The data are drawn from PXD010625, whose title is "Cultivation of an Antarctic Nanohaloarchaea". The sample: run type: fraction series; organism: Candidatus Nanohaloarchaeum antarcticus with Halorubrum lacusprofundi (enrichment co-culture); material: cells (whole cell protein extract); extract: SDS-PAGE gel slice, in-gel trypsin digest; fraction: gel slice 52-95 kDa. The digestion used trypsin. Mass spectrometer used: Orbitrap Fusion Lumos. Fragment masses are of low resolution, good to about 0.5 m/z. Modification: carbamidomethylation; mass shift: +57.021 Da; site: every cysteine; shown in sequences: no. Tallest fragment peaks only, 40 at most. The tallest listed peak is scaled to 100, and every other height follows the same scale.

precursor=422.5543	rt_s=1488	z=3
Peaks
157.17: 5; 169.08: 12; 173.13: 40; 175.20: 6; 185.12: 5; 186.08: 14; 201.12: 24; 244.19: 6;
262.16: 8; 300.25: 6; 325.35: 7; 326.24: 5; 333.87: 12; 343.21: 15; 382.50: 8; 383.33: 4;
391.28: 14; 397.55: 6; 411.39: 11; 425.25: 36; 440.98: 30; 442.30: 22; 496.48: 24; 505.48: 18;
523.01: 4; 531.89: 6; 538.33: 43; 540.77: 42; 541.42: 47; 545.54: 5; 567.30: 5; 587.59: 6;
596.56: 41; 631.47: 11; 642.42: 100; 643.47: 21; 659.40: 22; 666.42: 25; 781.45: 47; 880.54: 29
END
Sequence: GQAEVDKLYSR
Match probability: 0.99
Runners-up: none found
Molecular formula: C54H88N16O19
Calculated monoisotopic mass: 1264.6412 Da
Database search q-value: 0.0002
Measured neutral mass: 1264.641 Da
Order not fixed by the main ion series: G1-Q2
Peak labels:
* 157.17 = y1-H2O
* 169.08 = b2-NH3
* 175.20 = y1
* 186.08 = b2
* 244.19 = y2-H2O
* 262.16 = y2
* 333.87 = y5++
* 391.28 = y6++
* 425.25 = y3
* 440.98 = y7++
* 496.48 = y8-H2O++
* 505.48 = y8++
* 531.89 = y9-H2O++
* 538.33 = y4
* 540.77 = y9++
* 666.42 = y5
* 781.45 = y6
* 880.54 = y7